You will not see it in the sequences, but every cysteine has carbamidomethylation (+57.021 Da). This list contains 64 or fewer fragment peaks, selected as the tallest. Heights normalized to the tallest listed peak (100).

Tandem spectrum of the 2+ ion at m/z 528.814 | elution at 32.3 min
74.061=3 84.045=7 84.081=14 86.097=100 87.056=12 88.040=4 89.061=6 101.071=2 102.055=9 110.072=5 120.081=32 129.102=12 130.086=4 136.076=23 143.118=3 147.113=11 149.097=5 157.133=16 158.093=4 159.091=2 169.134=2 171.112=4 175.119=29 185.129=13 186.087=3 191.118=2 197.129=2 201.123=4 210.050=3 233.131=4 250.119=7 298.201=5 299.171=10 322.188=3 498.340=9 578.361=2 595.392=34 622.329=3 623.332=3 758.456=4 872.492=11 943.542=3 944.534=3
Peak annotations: y1 = 175.119 | y4 = 498.340 | y5 = 595.392 | y5^2 = 298.201 | y6 = 758.456 | y7 = 872.492 | y8 = 943.542 | b2 = 185.129 | b3 = 299.171 | y1-17 = 158.093 | y5-17 = 578.361 | a2 = 157.133 | int(AN) = 186.087 | immonium L/I = 86.097 | immonium N = 87.056 | immonium Y = 136.076
Potential peptides:
- IANYPPLLR (confidence 99%)
Bond coverage: 6 of 8
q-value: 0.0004
Residues the ladder does not order: P6-L8

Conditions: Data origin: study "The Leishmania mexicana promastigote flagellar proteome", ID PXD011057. Sample species: Leishmania mexicana MHOM/GT/2001/U1103. The study defines the protein composition of the Leishmania mexicana promastigote flagellum. Promastigotes were deflagellated by calcium shock and mechanical shearing; isolated flagella and deflagellated cell bodies were each split into detergent-soluble and detergent-insoluble fractions, and the four fractions were compared by label-free spectral index quantitation (SINQ) to find proteins enriched in each. Digestion protease: trypsin. Instrument of acquisition: Q Exactive.